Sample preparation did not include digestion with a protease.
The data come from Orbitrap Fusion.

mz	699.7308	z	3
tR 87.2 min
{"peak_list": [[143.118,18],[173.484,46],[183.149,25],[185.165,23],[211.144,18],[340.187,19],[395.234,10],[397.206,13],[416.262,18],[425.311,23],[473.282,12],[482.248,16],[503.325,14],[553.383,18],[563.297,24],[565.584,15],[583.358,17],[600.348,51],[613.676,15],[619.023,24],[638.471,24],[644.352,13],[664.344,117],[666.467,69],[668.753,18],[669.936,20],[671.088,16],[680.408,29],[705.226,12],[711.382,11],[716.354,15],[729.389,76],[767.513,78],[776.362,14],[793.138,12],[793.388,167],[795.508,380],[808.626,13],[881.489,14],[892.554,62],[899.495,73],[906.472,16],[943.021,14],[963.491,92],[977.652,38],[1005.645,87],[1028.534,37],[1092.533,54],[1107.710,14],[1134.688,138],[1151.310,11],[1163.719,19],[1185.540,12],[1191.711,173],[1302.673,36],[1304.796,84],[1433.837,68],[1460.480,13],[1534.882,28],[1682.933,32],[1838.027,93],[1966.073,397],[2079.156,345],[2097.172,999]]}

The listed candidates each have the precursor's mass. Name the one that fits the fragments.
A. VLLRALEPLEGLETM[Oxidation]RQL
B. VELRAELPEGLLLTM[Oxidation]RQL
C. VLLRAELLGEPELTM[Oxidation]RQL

VLLRALEPLEGLETM[Oxidation]RQL (A).

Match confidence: 99%
Assignments: 183.149 (internal PL-CO), 185.165 (a2), 211.144 (internal PL), 340.187 (internal LEP), 397.206 (internal PLEG), 416.262 (y3), 482.248 (y8^2), 503.325 (b9^2), 553.383 (b5), 563.297 (y4), 600.348 (y5-CH4SO), 638.471 (a6), 664.344 (y5), 666.467 (b6), 716.354 (y12^2), 729.389 (y6-CH4SO), 767.513 (a7), 776.362 (y6-NH3), 793.388 (y6), 795.508 (b7), 892.554 (b8), 899.495 (y8-CH4SO), 906.472 (y7), 943.021 (y16^2), 963.491 (y8), 977.652 (a9), 1005.645 (b9), 1028.534 (y9-CH4SO), 1092.533 (y9), 1134.688 (b10), 1163.719 (a11), 1191.711 (b11), 1302.673 (y11), 1304.796 (b12), 1433.837 (b13), 1534.882 (b14), 1838.027 (b16), 1966.073 (b17), 2097.172 (p)